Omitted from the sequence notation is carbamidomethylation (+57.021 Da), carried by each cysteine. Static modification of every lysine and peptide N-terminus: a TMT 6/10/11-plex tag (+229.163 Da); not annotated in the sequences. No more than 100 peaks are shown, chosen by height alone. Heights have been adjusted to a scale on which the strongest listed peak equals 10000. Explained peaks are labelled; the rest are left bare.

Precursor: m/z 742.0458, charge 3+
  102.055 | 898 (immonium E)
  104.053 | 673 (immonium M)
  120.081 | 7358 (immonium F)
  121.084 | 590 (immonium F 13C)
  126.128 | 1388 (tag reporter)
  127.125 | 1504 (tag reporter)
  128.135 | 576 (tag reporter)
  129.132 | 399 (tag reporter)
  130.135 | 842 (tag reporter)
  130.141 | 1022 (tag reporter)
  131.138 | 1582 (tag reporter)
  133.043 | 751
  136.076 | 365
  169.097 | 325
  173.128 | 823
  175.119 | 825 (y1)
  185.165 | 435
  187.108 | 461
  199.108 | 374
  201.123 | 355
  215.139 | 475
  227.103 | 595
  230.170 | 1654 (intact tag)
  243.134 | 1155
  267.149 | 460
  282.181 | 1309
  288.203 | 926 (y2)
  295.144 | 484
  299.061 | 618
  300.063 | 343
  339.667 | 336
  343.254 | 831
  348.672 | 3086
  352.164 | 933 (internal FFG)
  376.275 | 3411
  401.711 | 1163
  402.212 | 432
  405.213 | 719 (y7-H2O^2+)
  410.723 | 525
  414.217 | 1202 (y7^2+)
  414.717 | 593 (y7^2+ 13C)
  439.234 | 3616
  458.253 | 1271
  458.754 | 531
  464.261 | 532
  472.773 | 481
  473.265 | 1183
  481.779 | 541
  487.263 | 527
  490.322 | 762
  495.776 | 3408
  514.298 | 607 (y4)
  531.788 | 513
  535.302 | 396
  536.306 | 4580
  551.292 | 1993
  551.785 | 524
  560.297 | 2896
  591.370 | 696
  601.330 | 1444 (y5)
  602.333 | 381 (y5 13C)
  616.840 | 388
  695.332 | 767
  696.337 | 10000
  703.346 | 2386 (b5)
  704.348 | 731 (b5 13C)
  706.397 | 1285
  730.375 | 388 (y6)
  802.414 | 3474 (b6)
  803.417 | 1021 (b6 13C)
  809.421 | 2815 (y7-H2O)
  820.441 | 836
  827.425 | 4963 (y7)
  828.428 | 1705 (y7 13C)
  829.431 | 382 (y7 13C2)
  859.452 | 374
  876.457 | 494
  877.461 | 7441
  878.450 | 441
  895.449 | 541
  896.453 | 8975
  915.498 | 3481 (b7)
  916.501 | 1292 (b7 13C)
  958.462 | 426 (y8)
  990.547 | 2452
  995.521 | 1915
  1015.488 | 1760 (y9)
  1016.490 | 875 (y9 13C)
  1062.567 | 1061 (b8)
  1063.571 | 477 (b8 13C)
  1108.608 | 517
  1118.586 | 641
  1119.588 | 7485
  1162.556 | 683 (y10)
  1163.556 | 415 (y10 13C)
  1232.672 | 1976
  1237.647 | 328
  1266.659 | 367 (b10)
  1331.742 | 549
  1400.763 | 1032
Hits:
1. TAGEDVLFFGMPESPELR (0.99)
Mods: only the fixed ones; Monoisotopic mass: 2223.1085 Da; Order not fixed by the main ion series: T1-D5, P15-E16

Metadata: The sample was sourced from Oceanidesulfovibrio marinus. Sample details: run type: fraction series; strain: CS1; material: cells. Digest: trypsin. Spectra were acquired by HCD fragmentation; the instrument was Q Exactive Plus.